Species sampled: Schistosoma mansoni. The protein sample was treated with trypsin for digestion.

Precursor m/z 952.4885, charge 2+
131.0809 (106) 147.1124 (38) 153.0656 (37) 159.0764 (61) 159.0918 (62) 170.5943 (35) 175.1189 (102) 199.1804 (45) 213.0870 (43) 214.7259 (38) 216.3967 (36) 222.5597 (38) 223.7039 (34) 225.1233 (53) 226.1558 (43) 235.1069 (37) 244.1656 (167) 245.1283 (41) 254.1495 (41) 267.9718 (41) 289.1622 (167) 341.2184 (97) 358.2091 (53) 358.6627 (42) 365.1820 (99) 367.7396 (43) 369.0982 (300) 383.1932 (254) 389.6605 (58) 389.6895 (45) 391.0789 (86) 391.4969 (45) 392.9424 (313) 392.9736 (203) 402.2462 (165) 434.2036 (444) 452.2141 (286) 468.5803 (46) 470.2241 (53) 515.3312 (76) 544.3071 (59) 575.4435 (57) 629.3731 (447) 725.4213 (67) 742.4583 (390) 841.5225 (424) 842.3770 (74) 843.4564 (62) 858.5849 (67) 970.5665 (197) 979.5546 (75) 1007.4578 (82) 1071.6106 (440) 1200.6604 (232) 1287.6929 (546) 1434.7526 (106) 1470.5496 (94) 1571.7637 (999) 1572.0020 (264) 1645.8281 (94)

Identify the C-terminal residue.
R = arginine.

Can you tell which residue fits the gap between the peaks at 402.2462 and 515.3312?
With a residue mass of 113.0841, leucine or isoleucine (L/I) matches the gap of 113.0850.

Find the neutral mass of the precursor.
1902.962 Da, i.e. (m/z − 1.00728) × 2.

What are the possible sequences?
(pyro)-QLGTSFSETEVINLLNR
Probability: 99%

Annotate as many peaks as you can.
131.0809 int. GT-CO, 159.0764 int. GT, 175.1189 y1, 225.1233 b2, 235.1069 int. SF, 254.1495 a3, 289.1622 y2, 341.2184 int. INL, 365.1820 b4-H2O, 383.1932 b4, 402.2462 y3, 452.2141 b5-H2O, 470.2241 b5, 515.3312 y4, 629.3731 y5, 742.4583 y6, 841.5225 y7, 970.5665 y8, 1071.6106 y9, 1200.6604 y10, 1287.6929 y11, 1434.7526 y12

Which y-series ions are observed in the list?
y1, y2, y3, y4, y5, y6, y7, y8, y9, y10, y11 and y12.

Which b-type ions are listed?
b2, b4 and b5.